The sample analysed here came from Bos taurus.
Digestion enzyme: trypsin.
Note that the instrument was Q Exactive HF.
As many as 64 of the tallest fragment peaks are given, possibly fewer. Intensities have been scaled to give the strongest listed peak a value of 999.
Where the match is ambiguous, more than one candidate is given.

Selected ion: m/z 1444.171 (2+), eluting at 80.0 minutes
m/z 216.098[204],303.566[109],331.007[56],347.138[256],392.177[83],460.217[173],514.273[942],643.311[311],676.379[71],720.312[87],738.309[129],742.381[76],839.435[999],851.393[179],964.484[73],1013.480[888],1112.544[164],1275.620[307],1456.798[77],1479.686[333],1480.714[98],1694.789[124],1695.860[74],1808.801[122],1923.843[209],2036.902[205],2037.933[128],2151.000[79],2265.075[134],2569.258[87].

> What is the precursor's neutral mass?
Evaluating 2 × (m/z − 1.00728) gives 2886.327 Da.

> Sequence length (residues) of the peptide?
Peptide length = 24 residues.

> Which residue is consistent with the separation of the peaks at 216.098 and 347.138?
The distance between the peaks is 131.040, which fits the residue mass of methionine (M), 131.040.

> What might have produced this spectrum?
{"SQMIYDIIDNSQGFYVC[+71.0371]PVEPQNR": 0.99}

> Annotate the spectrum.
y4 at 514.273; y5 at 643.311; y6 at 742.381; y7 at 839.435; y8 at 1013.480; y9 at 1112.544; y10 at 1275.620; y12 at 1479.686; y14 at 1694.789; y16 at 1923.843; y19 at 2265.075; b2 at 216.098; b3 at 347.138; b4 at 460.217; b6 at 738.309; b7 at 851.393; b8 at 964.484; b6-H2O at 720.312; internal-IYD at 392.177

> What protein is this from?
Phosphoserine aminotransferase (PSAT1, A0A3S5ZPF7), residues 343 to 366.

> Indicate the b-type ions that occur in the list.
b2, b3, b4, b6, b7 and b8.